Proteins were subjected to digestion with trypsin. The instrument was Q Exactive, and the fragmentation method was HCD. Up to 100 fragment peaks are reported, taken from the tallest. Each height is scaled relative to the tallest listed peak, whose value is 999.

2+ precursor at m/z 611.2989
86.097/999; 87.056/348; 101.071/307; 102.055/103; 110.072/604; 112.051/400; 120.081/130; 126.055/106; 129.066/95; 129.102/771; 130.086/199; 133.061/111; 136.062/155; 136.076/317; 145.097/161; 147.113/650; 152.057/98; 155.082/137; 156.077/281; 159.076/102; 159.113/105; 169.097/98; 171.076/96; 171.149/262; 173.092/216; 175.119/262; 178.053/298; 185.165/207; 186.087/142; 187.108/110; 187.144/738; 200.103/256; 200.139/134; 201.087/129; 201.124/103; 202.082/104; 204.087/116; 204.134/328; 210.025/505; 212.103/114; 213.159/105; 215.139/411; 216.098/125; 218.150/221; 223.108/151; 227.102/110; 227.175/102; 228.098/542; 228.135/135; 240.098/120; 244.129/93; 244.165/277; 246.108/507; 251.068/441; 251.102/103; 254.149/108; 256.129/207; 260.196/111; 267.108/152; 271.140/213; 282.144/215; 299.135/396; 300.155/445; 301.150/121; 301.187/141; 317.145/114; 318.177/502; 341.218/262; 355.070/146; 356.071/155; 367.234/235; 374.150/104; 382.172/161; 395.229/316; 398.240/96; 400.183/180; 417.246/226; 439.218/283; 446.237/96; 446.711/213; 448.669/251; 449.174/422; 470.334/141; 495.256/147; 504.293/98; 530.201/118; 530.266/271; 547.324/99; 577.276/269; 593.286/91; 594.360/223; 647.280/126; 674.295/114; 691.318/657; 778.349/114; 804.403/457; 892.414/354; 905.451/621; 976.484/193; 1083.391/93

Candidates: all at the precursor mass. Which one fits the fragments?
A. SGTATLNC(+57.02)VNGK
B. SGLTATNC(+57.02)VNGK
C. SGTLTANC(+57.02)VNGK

It's A: SGTATLNC(+57.02)VNGK. Match counts for b and y ions: 11 for A, 6 for B and 8 for C.

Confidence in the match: confident
Assigned peaks: 86.097 imm. L/I | 87.056 imm. N | 129.102 y1-H2O | 130.086 y1-NH3 | 147.113 y1 | 187.108 y2-NH3 | 204.134 y2 | 228.098 b3-H2O | 246.108 b3 | 271.140 internal VNG | 299.135 b4-H2O | 301.150 y3-NH3 | 317.145 b4 | 318.177 y3 | 374.150 internal NC(+57.02)V | 400.183 b5-H2O | 417.246 y4 | 530.266 y10-H2O 2+ | 577.276 y5 | 674.295 y6-NH3 | 691.318 y6 | 804.403 y7 | 905.451 y8 | 976.484 y9